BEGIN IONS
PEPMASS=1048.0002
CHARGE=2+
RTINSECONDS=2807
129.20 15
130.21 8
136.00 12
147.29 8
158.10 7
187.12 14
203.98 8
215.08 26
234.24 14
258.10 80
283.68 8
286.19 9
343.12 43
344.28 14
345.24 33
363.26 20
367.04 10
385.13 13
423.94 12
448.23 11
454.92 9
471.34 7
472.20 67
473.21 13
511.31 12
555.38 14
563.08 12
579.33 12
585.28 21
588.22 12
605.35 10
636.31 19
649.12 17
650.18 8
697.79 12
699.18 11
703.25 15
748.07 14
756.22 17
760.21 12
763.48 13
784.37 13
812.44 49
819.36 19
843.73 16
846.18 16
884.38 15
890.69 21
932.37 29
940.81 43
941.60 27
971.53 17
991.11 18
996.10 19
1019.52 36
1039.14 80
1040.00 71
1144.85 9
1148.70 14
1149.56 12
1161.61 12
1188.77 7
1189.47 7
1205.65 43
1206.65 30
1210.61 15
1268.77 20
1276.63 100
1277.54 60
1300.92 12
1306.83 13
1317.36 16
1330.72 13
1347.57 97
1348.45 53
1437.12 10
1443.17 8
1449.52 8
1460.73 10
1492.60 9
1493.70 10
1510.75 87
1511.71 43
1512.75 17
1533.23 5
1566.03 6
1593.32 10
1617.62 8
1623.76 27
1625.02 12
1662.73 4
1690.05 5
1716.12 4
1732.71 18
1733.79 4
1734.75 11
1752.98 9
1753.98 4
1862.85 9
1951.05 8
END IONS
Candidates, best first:
1. DVQELYAAGENRLGTDESK | 99%
Modified residues: none; Chemical formula: C87H139N25O35; Calculated mass: 2093.9865 Da; Precursor mass error: -0.3 ppm; Bonds covered: 14 of 18; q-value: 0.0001; Species: Xenopus laevis; Neutral mass: 2093.986 Da
Matched peaks:
| m/z | ion |
|---|---|
| 234.24 | y2 |
| 363.26 | y3 |
| 579.33 | y5 |
| 636.31 | y6 |
| 1019.52 | y9 |
| 1148.70 | y10 |
| 1205.65 | y11 |
| 1276.63 | y12 |
| 1347.57 | y13 |
| 1510.75 | y14 |
| 1623.76 | y15 |
| 812.44 | y15^2 |
| 1752.98 | y16 |
| 940.81 | y17^2 |
| 215.08 | b2 |
| 343.12 | b3 |
| 472.20 | b4 |
| 585.28 | b5 |
| 819.36 | b7 |
| 1617.62 | b15 |
| 1732.71 | b16 |
| 129.20 | y1-18 |
| 1493.70 | y14-17 |
| 1862.85 | y17-18 |
| 187.12 | a2 |
| 1039.14 | precursor-18^2 |
| 136.00 | Y immonium |
| 473.21 | b4 isotope |
| 1149.56 | y10 isotope |
| 1206.65 | y11 isotope |
| 1277.54 | y12 isotope |
| 1348.45 | y13 isotope |
| 1511.71 | y14 isotope |
| 1733.79 | b16 isotope |
| 1753.98 | y16 isotope |

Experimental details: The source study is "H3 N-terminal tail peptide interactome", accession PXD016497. Organism(s): Xenopus laevis. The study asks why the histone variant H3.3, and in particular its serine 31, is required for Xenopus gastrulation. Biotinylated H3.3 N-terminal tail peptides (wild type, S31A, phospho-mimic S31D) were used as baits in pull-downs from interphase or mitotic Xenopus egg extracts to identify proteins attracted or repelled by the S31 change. Sample details: material: egg extract; extract: biotinylated H3.3 N-terminal tail peptide pull-down, streptavidin beads. enzyme=trypsin. Instrument: Orbitrap Fusion (fragmentation by HCD). Expect fragment mass errors of up to 0.5 m/z.